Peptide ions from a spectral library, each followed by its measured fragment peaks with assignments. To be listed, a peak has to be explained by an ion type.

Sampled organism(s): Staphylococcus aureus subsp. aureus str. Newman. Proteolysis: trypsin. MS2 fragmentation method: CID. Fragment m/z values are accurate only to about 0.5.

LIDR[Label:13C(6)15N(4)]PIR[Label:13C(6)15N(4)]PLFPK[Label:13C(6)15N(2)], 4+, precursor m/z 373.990
[422.92, 100] "y(10) 3+"|[460.64, 75] "y(11) 3+"
[199.13, 7] "a(2)"|[384.57, 3] "y(9) 3+"
[227.12, 3] "b(2)"|[621.47, 2] "b(10) 2+"
P(correct): 0.98

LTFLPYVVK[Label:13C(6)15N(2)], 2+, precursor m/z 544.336
[873.68, 100] "y(7)"|[535.36, 65] "precursor-H2O 2+"
[613.49, 42] "y(5)"|[726.58, 23] "y(6)"
[344.23, 14] "b(3)-H2O"|[215.14, 13] "b(2)"
[437.35, 10] "y(7) 2+"|[447.37, 8] "a(4)"
[475.35, 7] "b(4)"|[362.22, 7] "b(3)"
[974.72, 6] "y(8)"|[187.12, 5] "a(2)"
[487.92, 2] "y(8) 2+"|[933.68, 2] "b(8)"
P(correct): 0.99